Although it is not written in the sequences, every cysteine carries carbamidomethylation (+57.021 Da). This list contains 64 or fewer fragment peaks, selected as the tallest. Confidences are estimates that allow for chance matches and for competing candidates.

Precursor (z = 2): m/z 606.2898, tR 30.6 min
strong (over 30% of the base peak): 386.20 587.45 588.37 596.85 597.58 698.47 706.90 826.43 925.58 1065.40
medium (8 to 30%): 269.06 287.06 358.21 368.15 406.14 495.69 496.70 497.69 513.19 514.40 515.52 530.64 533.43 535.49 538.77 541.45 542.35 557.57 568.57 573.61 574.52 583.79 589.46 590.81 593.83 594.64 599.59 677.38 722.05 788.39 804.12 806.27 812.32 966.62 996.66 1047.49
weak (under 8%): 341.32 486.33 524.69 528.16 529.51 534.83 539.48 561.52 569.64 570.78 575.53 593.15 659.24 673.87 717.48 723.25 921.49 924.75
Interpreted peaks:
406.14  y3
535.49  y4
698.47  y5
826.43  y6
925.58  y7
996.66  y8
542.35  y9 2+
570.78  y10 2+
287.06  b4
386.20  b5
514.40  b6
677.38  b7
806.27  b8
966.62  b9
1065.40  b10
269.06  b4-H2O
368.15  b5-H2O
659.24  b7-H2O
788.39  b8-H2O
1047.49  b10-H2O
486.33  a6
597.58  precursor-H2O 2+
Interpretation: AGSAVQYECVK [0.99]
Mods: only the fixed ones; Molecular formula: C51H82N14O18S; Mass error: -0.1 ppm; Matched intensity: 48%; Backbone bonds with an ion: 10 of 10; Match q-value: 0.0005; Residues the ladder does not order: none

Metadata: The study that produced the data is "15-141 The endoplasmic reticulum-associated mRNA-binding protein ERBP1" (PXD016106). Sample: Trypanosoma brucei. Digestion was done with trypsin. Instrument: LTQ Orbitrap; fragmentation: CID. Low-resolution MS/MS; allow 0.5 m/z on fragment masses.